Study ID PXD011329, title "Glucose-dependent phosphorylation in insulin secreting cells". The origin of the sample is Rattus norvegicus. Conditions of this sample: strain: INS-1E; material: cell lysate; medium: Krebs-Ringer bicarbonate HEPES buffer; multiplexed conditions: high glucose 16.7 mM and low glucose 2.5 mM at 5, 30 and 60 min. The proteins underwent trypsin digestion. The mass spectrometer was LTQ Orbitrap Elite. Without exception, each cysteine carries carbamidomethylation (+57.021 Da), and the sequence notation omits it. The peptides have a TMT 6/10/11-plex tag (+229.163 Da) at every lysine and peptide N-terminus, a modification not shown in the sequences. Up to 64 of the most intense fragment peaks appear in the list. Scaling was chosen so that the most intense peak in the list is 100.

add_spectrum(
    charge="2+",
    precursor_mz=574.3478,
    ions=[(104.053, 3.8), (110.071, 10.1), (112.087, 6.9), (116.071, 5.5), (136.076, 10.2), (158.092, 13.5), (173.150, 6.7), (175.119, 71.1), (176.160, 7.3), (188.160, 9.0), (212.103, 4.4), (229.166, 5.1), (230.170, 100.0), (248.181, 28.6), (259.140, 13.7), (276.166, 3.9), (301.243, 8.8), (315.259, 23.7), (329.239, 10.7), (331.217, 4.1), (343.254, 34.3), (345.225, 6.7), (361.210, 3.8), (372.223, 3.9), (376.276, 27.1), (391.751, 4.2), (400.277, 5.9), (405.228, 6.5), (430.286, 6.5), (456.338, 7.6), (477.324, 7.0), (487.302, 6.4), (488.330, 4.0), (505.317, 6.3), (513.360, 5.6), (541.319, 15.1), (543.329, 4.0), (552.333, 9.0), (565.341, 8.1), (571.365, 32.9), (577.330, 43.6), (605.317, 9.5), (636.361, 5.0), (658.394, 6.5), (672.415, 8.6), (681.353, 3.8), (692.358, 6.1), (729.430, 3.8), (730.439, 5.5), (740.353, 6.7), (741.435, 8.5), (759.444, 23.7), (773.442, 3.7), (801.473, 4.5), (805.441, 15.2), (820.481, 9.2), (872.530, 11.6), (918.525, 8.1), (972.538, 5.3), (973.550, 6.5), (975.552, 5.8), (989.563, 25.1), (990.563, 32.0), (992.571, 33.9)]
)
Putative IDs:
  IIDTSLTR (0.99)
Elemental formula: C47[13C]4H91N12[15N]O16 | Theoretical neutral mass: 1146.6811 Da | Precursor mass error: -0.1 ppm | Matched intensity: 52% | Cleavages seen: 7 of 7 | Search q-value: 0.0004 | Source protein: peptidylprolyl isomerase (Fkbp11, A6KCA2) | Location: 73-80
Assignments: y1+ = 175.12; y2+ = 276.17; y5+ = 577.33; y6+ = 692.36; y7+ = 805.44; b1+ = 343.25; b2+ = 456.34; b3+ = 571.37; b4+ = 672.42; b5+ = 759.44; b6+ = 872.53; y1-NH3+ = 158.09; y2-NH3+ = 259.14; y3-NH3+ = 372.22; b5-H2O+ = 741.44; a1+ = 315.26; parent-H2O++ = 565.34; Imm-R-NH3 = 112.09; cleaved tag = 230.17